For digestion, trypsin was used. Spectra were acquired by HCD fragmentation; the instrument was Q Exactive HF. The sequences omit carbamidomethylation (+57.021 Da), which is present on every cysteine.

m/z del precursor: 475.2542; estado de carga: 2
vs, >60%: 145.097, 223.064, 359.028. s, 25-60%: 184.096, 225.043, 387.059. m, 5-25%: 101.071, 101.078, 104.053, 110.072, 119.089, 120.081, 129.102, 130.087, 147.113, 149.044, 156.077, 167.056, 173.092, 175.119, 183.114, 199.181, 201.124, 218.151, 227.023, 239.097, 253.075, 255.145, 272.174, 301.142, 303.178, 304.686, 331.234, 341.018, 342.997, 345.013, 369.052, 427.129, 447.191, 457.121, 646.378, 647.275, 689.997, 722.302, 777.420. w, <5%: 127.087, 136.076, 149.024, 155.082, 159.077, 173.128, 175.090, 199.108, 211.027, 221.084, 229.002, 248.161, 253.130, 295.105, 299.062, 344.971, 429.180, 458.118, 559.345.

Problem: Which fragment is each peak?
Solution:
147.113	y1
218.151	y2
331.234	y3
559.345	y4
646.378	y5
777.420	y6
173.092	b2
129.102	y1-H2O
130.087	y1-NH3
201.124	y2-NH3
155.082	b2-H2O
145.097	a2
429.180	int. MSK[Succinyl]-H2O
447.191	int. MSK[Succinyl]
104.053	imm M

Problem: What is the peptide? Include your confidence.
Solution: TAMSK[Succinyl]LAK 0.99

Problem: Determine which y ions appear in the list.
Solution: y1, y2, y3, y4, y5 and y6.

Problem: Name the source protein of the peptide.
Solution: Microtubule-associated protein 1A (Map1a, Q9QYR6), residues 329 to 336.